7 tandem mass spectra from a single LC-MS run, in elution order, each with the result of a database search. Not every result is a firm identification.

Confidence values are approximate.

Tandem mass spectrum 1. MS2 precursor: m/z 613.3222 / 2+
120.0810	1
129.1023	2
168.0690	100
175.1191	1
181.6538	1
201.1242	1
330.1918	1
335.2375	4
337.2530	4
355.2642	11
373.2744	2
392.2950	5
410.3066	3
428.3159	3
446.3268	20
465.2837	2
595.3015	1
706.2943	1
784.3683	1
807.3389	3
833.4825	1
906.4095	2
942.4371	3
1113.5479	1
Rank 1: IGLGTW(kyn)QFGSR
Est. probability: 35%
Interpreted peaks:
imm F: 120.0810
y_1: 175.1191
y_6: 784.3683
y_8: 942.4371

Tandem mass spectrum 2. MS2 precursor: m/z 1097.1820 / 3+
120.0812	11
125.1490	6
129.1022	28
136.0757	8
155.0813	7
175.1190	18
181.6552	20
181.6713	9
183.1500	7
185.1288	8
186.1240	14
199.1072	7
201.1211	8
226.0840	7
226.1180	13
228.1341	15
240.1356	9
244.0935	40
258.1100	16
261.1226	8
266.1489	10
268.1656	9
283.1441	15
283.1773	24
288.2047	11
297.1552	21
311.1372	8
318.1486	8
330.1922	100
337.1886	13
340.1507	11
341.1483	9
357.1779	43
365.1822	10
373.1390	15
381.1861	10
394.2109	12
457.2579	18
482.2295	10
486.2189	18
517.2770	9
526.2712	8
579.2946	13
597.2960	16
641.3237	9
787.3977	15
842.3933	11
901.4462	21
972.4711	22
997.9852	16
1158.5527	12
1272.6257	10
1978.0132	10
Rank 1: FSTFYISGPYMPPAAGVETNGEAGGPGQQTTR selected as M+1
Est. probability: 60%
Interpreted peaks:
imm F: 120.0812
imm Y: 136.0757
y_1: 175.1190
b_3-H2O: 318.1486
y_7^2+: 394.2109
y_7: 787.3977
y_9: 901.4462
y_10: 972.4711
y_21^2+: 997.9852
y_12: 1158.5527

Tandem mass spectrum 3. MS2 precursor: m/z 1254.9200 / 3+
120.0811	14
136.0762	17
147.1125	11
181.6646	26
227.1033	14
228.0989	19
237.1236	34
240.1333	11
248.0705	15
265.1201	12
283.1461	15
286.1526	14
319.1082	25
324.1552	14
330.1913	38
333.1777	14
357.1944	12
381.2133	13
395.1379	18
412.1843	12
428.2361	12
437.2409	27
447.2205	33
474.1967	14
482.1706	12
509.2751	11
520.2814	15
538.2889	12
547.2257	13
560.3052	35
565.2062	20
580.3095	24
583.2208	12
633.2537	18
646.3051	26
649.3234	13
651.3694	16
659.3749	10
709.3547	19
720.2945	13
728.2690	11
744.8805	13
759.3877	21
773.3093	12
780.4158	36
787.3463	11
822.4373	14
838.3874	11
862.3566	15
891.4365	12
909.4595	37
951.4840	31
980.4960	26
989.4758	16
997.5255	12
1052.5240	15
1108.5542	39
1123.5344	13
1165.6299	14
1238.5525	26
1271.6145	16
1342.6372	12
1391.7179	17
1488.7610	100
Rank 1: VWAAM(ox)AITEPEFGSDSAAVSTTATLDGDEYVINGEK selected as M+1
Est. probability: 90%
Formula: C163H249N39O61S
Interpreted peaks:
imm F: 120.0811
imm Y: 136.0762
y_1: 147.1125
b_2: 286.1526
y_6^2+: 330.1913
y_3: 333.1777
b_3: 357.1944
b_4: 428.2361
y_4: 447.2205
y_5: 560.3052
internal PEFGSD: 633.2537
b_6: 646.3051
y_6: 659.3749
b_7: 759.3877
y_7: 822.4373
y_8: 951.4840
b_9: 989.4758
y_10: 1123.5344
y_11: 1238.5525

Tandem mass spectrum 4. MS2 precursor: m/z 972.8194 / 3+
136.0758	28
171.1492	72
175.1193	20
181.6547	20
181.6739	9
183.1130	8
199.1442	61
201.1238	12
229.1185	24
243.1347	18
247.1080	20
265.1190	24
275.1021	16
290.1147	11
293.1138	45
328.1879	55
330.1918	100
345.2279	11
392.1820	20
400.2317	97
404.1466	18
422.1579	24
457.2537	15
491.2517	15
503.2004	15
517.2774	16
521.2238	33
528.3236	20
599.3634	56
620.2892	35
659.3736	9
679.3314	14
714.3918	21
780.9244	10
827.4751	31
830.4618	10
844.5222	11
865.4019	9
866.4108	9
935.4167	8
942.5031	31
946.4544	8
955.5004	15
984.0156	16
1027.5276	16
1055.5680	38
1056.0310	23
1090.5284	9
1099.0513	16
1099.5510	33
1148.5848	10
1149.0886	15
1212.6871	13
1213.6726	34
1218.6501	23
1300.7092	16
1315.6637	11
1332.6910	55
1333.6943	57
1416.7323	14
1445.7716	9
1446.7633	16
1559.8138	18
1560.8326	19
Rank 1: VVEYEVSGSGSYVNINYLDLDAKPQR selected as M+1
Est. probability: 45%
Could also be: VVEYEVSGSGSYVN(deam)INYLDLDAKPQR (25%); VVEYEVSGSGSYVNIN(deam)YLDLDAKPQR (10%)
Interpreted peaks for the leading candidate:
imm Y: 136.0758
a_2: 171.1492
y_1: 175.1193
b_2: 199.1442
internal VE-CO: 201.1238
internal VE: 229.1185
internal EY-CO: 265.1190
internal EY-H2O: 275.1021
internal EY: 293.1138
b_3: 328.1879
internal VEY: 392.1820
y_3: 400.2317
internal EYE-H2O: 404.1466
internal EYE: 422.1579
b_4: 491.2517
internal VEYE: 521.2238
y_4: 528.3236
y_5: 599.3634
b_5: 620.2892
y_6: 714.3918
y_7: 827.4751
y_8: 942.5031
y_20-NH3^2+: 1090.5284
y_20^2+: 1099.0513
y_20^2+ iso1: 1099.5510
y_21^2+: 1148.5848
y_21^2+ iso1: 1149.0886
y_10: 1218.6501
y_11-NH3: 1315.6637
y_11: 1332.6910
y_11 iso1: 1333.6943
y_12: 1445.7716
y_12 iso1: 1446.7633
y_13: 1559.8138

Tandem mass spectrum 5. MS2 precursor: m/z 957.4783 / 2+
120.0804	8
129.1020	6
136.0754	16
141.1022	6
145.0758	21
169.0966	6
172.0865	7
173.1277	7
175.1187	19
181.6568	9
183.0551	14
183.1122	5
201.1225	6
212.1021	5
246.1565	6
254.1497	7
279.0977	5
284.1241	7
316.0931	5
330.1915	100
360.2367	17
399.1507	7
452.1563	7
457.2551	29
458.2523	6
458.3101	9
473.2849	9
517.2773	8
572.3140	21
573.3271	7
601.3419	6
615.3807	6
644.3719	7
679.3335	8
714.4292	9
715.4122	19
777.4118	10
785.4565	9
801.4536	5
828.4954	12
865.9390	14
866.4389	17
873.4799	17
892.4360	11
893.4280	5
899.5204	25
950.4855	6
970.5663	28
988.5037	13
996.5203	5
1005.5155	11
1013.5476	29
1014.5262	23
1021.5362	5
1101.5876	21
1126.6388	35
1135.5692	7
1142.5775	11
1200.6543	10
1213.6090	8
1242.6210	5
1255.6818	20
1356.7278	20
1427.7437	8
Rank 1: ISAYDYVLDSTIPDKGR selected as M+1
Est. probability: 90%
Formula: C85H133N21O29
Interpreted peaks:
imm Y: 136.0754
a_2: 173.1277
y_1: 175.1187
b_2-H2O: 183.1122
b_2: 201.1225
b_3-H2O: 254.1497
y_3: 360.2367
y_4-H2O: 457.2551
y_5: 572.3140
y_8: 873.4799
y_9: 988.5037
y_10: 1101.5876
y_11: 1200.6543

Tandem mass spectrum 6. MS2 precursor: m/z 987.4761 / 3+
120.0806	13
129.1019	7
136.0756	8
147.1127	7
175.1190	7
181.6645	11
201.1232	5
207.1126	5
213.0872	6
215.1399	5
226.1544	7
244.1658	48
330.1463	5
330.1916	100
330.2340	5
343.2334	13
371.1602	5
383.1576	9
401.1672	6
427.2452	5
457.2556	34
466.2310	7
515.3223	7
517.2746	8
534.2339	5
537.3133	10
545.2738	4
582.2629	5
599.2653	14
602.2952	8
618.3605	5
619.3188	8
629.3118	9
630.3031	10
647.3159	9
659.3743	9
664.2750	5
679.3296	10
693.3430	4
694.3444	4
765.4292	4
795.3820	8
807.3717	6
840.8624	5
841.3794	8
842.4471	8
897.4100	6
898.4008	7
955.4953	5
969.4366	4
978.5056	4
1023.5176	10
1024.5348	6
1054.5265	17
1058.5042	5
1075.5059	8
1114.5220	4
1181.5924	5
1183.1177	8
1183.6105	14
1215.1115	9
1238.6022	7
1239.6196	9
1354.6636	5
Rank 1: AYGGQGLPDGTIDITFDGSAGNSFGAFVPK selected as M+1
Est. probability: 90%
Formula: C133H195N33O44
Interpreted peaks:
imm F: 120.0806
y_1-H2O: 129.1019
imm Y: 136.0756
y_1: 147.1127
a_2: 207.1126
y_2-H2O: 226.1544
y_2: 244.1658
y_3: 343.2334
b_6: 534.2339
internal PDGTID: 599.2653
y_6: 618.3605
a_7: 619.3188
b_7: 647.3159
y_7: 765.4292
b_9-H2O: 841.3794
b_10-H2O: 898.4008
y_10: 1023.5176
y_12: 1181.5924

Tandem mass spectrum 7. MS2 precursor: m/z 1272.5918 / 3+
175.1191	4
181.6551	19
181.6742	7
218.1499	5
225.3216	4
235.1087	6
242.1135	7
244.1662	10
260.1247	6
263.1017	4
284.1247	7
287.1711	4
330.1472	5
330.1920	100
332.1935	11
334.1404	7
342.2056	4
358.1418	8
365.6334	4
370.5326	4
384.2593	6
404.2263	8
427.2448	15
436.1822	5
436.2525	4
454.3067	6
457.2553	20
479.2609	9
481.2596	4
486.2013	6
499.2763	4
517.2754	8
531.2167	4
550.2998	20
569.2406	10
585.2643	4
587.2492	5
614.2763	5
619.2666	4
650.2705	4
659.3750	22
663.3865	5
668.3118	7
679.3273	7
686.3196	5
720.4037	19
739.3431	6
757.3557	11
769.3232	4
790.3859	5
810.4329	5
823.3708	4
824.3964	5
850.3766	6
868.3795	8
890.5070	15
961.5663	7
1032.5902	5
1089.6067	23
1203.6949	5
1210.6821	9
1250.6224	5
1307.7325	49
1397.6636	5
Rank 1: SATMC(cam)VGSLDFTSGEFQYC(cam)TAGHPPPLLVTADASAR selected as M+1
Est. probability: 60%
Interpreted peaks:
y_1: 175.1191
b_3-H2O: 242.1135
b_3: 260.1247
y_4: 404.2263
b_6: 650.2705
y_12: 1210.6821
y_13: 1307.7325

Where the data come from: The analysed material came from Mycobacterium tuberculosis H37Rv. The study uses induction of the ribosome-stalling toxin VapC4 in Mycobacterium tuberculosis to find newly synthesized proteins and help annotate open reading frames. A vapC4 expression plasmid was induced (or not) with anhydrotetracycline in a parental strain and a vapBC4 deletion strain, and nascent proteins were labelled and enriched. Enzyme used for proteolysis: trypsin. For these measurements the instrument was Orbitrap Eclipse.